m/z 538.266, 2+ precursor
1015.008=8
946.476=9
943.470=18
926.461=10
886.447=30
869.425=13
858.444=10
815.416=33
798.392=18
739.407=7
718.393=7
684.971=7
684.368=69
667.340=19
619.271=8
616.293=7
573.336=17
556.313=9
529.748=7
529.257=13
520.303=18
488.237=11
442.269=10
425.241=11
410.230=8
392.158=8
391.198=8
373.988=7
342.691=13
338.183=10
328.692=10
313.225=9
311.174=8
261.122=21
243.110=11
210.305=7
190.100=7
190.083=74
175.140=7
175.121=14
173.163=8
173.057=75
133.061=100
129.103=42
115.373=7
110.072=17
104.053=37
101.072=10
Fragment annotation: 101.072 [imm Q], 104.053 [imm M], 133.061 [y1+], 173.057 [y2-NH3+], 190.083 [y2+], 243.110 [y3-H2O+], 261.122 [y3+], 313.225 [b3+], 342.691 [b6++], 392.158 [y4+], 425.241 [b4-NH3+], 442.269 [b4+], 529.257 [precursor-H2O++], 529.748 [precursor-NH3++], 556.313 [b5+], 667.340 [b6-NH3+], 684.368 [b6+], 798.392 [b7-NH3+], 815.416 [b7+], 869.425 [b8-NH3+], 886.447 [b8+], 926.461 [b9-NH3+], 943.470 [b9+]
Likeliest peptide: KALENQMAGN
Estimated probability: 0.99
Modified residues: none; Chemical formula: C43H74N14O16S; Share of listed intensity explained: 70%; Measured neutral mass: 1074.517 Da; Termini: one end was not made by the enzyme; Order not fixed by the main ion series: K1-L3

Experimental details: The specimen is from Desulfofundulus sp. TPOSR. Experimental condition: strain: TPOSR (DSM 110707); genome: GCF_011393055.1; material: cells; treatment: lactate (20 mM) as electron donor; time: mid-exponential phase. Proteins were cut into peptides with trypsin. Instrument = Orbitrap Exploris 480; fragmentation = HCD.